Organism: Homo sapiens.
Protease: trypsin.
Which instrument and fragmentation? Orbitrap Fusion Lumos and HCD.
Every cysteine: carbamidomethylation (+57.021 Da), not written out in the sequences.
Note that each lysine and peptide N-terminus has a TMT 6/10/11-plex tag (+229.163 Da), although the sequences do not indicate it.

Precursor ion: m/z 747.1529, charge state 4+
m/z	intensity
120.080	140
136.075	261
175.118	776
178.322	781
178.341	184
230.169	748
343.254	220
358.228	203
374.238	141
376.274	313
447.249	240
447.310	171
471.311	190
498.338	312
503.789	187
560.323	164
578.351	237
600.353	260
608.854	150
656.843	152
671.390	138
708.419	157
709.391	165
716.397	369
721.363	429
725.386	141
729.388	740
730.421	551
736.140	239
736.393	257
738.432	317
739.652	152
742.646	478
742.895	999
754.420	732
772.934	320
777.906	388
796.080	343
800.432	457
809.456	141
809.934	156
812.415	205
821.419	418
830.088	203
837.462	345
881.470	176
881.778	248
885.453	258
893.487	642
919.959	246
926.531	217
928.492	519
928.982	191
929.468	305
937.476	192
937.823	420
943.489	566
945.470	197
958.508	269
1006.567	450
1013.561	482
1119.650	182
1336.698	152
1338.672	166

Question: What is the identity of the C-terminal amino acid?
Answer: It is arginine (R).

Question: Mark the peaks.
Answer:
mz,ion
175.118,y1
230.169,cleaved tag
343.254,b1
471.311,b2
498.338,y4
600.353,b3
608.854,y11^2
656.843,b9^2
671.390,b4
716.397,y13^2
721.363,b10^2
729.388,y19^3
742.646,prec-H2O^4
742.895,prec-NH3^4
772.934,y14^2
777.906,b11^2
796.080,y21^3
800.432,b5
812.415,b12-H2O^2
821.419,b12^2
830.088,b20^3
837.462,y15^2
881.778,y23^3
885.453,b13^2
919.959,b14-H2O^2
926.531,y8-NH3
937.823,b23^3
958.508,y17^2
1013.561,y9-NH3

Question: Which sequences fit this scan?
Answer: LQEAENRNQELSQSVSSTTRPLLR [99%]

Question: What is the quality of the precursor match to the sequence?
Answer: Expected m/z 747.1533; deviation -0.6 ppm.

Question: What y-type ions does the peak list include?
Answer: y1, y4, y11, y13, y14, y15, y17, y19, y21 and y23.

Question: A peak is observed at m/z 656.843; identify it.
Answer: For m/z 656.843, the assignment is b9^2: the first 9 residues (LQEAENRNQ), charge 2+.

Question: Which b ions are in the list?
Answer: b1, b2, b3, b4, b5, b9, b10, b11, b12, b13, b20 and b23.